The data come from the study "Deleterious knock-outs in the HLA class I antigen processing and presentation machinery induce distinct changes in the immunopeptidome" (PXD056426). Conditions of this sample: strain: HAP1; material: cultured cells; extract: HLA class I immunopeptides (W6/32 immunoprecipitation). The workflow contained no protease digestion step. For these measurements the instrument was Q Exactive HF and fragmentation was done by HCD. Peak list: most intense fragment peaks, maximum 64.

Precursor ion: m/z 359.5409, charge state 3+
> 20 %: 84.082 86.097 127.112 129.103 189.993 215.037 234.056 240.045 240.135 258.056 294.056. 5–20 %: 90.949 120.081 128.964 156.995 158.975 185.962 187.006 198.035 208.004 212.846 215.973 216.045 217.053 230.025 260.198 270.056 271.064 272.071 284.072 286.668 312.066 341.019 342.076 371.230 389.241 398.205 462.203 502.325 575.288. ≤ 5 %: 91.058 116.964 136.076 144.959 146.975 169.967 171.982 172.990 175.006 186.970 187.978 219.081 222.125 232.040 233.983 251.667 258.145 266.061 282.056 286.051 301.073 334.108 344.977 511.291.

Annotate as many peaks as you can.
260.20 y2 +KI | 389.24 y3 +E | 502.33 y4 +L | 251.67 y4(2+) | 462.20 b4 | 575.29 b5 +I | 371.23 y3-H2O | 398.21 b4-CH4SO | 511.29 b5-CH4SO | 84.08 immonium K-NH3 | 86.10 immonium L/I

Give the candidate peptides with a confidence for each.
* KM[Oxidation]ADILEKI | 0.99

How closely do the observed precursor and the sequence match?
Theoretical m/z = 359.5389, thus error = +5.7 ppm.

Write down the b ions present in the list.
b4 and b5.

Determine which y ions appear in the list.
y2, y3 and y4.

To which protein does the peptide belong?
GRAM domain-containing protein 4 (GRAMD4, Q6IC98), residues 315 to 323.